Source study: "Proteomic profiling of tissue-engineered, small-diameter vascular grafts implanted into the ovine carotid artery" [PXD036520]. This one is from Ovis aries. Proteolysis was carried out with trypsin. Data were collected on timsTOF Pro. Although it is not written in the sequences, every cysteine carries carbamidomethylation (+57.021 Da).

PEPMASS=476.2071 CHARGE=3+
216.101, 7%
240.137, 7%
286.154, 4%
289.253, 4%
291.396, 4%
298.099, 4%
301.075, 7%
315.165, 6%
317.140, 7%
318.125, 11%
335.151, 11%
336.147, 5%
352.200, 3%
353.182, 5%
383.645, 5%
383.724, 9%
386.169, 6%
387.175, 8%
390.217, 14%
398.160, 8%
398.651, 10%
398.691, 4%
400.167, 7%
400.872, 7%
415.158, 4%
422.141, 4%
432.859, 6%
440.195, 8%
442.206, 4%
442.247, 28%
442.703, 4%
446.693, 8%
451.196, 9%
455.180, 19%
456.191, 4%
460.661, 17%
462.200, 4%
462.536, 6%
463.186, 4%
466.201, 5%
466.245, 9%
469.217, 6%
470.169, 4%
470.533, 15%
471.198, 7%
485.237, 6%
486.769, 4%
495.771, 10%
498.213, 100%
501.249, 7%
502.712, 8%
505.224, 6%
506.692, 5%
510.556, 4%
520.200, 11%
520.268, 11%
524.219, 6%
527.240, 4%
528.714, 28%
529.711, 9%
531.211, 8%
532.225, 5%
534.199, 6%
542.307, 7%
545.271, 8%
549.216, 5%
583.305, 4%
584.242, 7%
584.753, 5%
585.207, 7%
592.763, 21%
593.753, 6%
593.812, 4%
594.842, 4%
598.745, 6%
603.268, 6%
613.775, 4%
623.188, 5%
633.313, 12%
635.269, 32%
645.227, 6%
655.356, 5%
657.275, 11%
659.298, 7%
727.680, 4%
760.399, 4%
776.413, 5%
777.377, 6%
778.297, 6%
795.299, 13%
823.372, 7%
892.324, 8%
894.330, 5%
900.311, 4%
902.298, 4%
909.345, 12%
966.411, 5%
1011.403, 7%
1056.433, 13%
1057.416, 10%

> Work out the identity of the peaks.
317.140 -> y2-18; 318.125 -> y2-17; 335.151 -> y2; 353.182 -> b3-18; 390.217 -> KFN internal; 398.160 -> y5(2+); 455.180 -> y6(2+); 456.191 -> b7-18(2+); 470.533 -> precursor-17(3+); 498.213 -> y3; 520.200 -> y7-17(2+); 528.714 -> y7(2+); 584.242 -> y8-17(2+); 592.763 -> y8(2+); 635.269 -> y4; 657.275 -> y9(2+); 795.299 -> y5; 892.324 -> y6-17; 909.345 -> y6; 1056.433 -> y7

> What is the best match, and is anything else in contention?
[Acetyl]-AEKFNCHYCR
Chance of being right: 99%